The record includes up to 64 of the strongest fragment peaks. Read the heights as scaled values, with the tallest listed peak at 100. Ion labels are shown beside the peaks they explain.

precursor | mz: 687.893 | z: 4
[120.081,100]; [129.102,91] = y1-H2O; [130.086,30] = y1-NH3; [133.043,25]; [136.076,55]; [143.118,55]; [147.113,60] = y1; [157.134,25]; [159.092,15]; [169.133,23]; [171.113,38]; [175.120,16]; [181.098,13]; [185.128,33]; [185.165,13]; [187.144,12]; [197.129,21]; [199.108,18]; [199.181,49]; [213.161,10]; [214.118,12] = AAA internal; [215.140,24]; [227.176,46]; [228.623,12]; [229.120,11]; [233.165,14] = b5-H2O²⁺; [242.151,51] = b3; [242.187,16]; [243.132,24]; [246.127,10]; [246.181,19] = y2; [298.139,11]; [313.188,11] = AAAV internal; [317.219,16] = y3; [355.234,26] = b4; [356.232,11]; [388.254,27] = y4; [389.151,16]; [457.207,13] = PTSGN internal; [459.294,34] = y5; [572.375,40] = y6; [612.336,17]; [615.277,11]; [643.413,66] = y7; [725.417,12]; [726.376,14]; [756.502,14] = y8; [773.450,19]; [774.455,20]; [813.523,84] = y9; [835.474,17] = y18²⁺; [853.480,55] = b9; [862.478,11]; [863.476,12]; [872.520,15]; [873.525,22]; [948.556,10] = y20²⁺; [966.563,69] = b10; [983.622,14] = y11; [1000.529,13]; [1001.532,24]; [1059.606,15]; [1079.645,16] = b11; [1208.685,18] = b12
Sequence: AGILKPGDTIIEPTSGNTGIGLALAAAVK
Confidence: very high, 99%
Alternative assignments: nothing close
Modified residues: none | Elemental formula: C122H210N32O39 | Intensity explained: 47% | Bonds covered: 16 of 28 | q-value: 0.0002 | Protein: Cystathionine beta-synthase (CBS, A0A8V0Y6C9) | Organism: Gallus gallus | Neutral mass: 2747.543 Da | Order not fixed by the main ion series: A1-I3, K5-T9, P13-T18, G19-I20

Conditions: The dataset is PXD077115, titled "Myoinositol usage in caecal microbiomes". The sample under study is from Gallus gallus. Sample details: material: enrichment culture cell pellet from caecal digesta; treatment: 13C-labelled myo-inositol, 1 mM; dose: 1 mM; time: 8 hour incubation; medium: anaerobic minimal medium, 39 °C. The digesting enzyme was trypsin. These are HCD spectra acquired on Q Exactive HF.